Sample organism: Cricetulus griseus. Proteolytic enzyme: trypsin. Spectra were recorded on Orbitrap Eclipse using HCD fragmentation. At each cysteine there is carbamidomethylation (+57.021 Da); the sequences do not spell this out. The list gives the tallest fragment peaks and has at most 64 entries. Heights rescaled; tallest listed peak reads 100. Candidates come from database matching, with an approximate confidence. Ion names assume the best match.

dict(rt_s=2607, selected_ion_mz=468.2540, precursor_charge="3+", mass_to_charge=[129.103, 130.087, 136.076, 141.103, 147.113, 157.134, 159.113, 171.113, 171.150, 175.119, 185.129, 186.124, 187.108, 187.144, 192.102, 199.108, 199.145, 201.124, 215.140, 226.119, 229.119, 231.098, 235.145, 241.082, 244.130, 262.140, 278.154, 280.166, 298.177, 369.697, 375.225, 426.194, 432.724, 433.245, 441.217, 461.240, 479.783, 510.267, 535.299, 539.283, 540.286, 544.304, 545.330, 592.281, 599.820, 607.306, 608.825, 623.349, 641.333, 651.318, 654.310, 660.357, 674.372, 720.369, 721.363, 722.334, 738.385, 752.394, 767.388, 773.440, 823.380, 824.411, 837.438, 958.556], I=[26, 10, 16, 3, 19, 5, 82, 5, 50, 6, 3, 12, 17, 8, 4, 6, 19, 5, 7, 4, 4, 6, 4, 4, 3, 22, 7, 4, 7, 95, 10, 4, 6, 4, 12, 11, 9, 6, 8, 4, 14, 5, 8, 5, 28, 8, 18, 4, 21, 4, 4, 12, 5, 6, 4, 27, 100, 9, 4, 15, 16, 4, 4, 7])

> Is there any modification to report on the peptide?
None.

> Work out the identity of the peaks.
y1 = 147.113, y2 = 262.140, y3 = 375.225, y5 = 545.330, y6 = 660.357, y7 = 773.440, y9 = 958.556, y9 2+ = 479.783, y10 2+ = 544.304, y11 2+ = 608.825, b2 = 187.108, y1-H2O = 129.103, y1-NH3 = 130.087, y2-H2O = 244.130, y10-H2O 2+ = 535.299, y11-H2O 2+ = 599.820, a2 = 159.113

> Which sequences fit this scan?
SVEEGKIDGIIDK
Chance of being right: 0.99
Probable co-eluting peptide: VVPTVYMK (2+, m/z 468.77): b2 = 199.145, y2 = 278.154, y3 = 441.217, y4 = 540.286, y5 = 641.333, y6 = 738.385